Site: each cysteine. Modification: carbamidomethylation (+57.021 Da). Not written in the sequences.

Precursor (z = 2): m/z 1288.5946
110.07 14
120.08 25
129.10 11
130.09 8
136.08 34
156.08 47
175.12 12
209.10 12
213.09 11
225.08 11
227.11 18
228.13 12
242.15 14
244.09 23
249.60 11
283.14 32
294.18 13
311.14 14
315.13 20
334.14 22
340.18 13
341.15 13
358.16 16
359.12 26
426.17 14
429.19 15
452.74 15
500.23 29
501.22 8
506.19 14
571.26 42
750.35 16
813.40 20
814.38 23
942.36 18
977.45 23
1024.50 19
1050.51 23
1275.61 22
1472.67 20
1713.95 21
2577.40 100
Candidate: YFDQDAFLSQSGQLYLEAAAMAH
P(correct): 0.90
Formula: C116H166N28O37S
Mass error: +2.2 ppm
Explained intensity: 48%
Bond coverage: 9 of 22
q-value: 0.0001
Protein's organism: Staphylococcus aureus
Neutral mass: 2575.175 Da
Labelled peaks: 110.07 = imm(H) | 120.08 = imm(F) | 136.08 = imm(Y) | 156.08 = y_1 | 209.10 = y_2-H2O | 227.11 = y_2 | 283.14 = a_2 | 311.14 = b_2 | 315.13 = internal QDA | 334.14 = internal DAF | 358.16 = y_3 | 359.12 = internal DQD | 426.17 = b_3 | 429.19 = y_4 | 500.23 = y_5 | 571.26 = y_6 | 813.40 = y_8 | 1472.67 = y_14-NH3

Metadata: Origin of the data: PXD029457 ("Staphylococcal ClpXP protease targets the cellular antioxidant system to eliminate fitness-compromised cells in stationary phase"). The sample is from Staphylococcus aureus. Digestion: trypsin. The instrument in this experiment was Orbitrap Fusion Lumos.